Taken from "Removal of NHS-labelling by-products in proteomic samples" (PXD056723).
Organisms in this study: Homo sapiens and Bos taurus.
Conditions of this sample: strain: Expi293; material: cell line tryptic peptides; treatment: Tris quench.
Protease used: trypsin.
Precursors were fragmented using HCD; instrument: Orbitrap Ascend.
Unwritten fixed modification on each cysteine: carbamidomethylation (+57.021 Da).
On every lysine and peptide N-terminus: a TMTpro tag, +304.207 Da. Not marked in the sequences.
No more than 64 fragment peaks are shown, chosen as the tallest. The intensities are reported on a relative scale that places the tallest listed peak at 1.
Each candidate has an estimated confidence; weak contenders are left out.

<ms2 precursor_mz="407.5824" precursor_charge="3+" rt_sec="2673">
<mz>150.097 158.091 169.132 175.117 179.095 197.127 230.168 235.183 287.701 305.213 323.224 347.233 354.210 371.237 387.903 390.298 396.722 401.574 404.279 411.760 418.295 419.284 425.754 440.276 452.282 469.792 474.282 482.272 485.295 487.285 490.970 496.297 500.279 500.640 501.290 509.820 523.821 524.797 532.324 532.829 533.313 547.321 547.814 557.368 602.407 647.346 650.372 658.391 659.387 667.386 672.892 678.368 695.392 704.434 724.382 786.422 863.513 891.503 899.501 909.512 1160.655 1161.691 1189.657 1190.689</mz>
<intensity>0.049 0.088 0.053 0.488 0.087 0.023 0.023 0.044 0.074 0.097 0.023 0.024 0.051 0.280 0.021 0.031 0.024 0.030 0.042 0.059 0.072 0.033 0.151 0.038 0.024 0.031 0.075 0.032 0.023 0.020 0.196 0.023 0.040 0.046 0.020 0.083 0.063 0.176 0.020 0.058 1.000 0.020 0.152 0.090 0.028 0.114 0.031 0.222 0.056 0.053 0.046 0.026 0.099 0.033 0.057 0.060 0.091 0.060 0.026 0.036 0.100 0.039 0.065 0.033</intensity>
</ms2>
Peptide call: LRFEPVR [almost certain, 99%]
Modified residues: only the fixed ones | Molecular formula: C50[13C]7H94N14[15N]2O13 | Calculated monoisotopic mass: 1219.7362 Da | Share of listed intensity explained: 34% | Backbone bonds with an ion: 6 of 6 | Observed mass: 1219.725 Da | Residues whose order the peaks leave open: none
Identified fragments: 158.091 -> y1-NH3+ | 175.117 -> y1+ | 287.701 -> b2++ | 305.213 -> cleaved tag | 354.210 -> y3-NH3+ | 371.237 -> y3+ | 390.298 -> a1+ | 418.295 -> b1+ | 425.754 -> b4++ | 474.282 -> b5++ | 482.272 -> y4-H2O+ | 500.279 -> y4+ | 523.821 -> b6++ | 557.368 -> b2-NH3+ | 647.346 -> y5+ | 704.434 -> b3-NH3+ | 786.422 -> y6-NH3+